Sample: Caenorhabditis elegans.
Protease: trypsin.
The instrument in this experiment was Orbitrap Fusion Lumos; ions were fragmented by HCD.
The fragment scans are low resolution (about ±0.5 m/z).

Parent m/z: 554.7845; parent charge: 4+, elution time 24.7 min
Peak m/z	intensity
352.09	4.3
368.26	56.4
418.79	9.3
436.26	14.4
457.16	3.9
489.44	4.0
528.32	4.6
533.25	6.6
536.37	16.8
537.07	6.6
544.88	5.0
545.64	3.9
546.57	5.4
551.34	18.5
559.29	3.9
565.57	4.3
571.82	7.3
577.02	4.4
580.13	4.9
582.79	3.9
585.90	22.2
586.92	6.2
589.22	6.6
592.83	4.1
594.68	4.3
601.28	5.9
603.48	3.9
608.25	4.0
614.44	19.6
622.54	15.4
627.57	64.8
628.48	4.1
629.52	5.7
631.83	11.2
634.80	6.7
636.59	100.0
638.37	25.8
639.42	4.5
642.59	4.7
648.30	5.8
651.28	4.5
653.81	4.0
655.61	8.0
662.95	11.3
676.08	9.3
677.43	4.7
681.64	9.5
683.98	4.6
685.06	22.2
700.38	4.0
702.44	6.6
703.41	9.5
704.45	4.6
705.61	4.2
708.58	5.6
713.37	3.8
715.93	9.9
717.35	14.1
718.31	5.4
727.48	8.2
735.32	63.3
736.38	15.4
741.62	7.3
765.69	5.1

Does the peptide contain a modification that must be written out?
Yes. Present: carbamidomethylation on C18.

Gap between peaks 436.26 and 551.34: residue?
The distance between the peaks is 115.08, which fits the residue mass of aspartate (D), 115.03.

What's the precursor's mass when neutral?
The calculation (m/z − 1.00728) × 4 returns 2215.109 Da.

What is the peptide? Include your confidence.
AGMKIGRIEDVTPIPSDC(cam)TR, secure, 99%

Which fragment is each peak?
636.59 is b12++; 627.57 is b12-H2O++; 735.32 is y6; 368.26 is y6++; 638.37 is y5; 685.06 is b13++; 585.90 is b11++; 551.34 is y4; 536.37 is b10++; 736.38 is y6 M+1; 436.26 is y3; 717.35 is y6-H2O; 715.93 is y19+++; 681.64 is b19+++; 639.42 is y5 M+1

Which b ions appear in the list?
b10, b11, b12, b13 and b19.

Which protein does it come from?
Small ribosomal subunit protein uS11 (rps-14, P48150), residues 123 to 142.

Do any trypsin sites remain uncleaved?
Uncut after K4 and R7; total 2.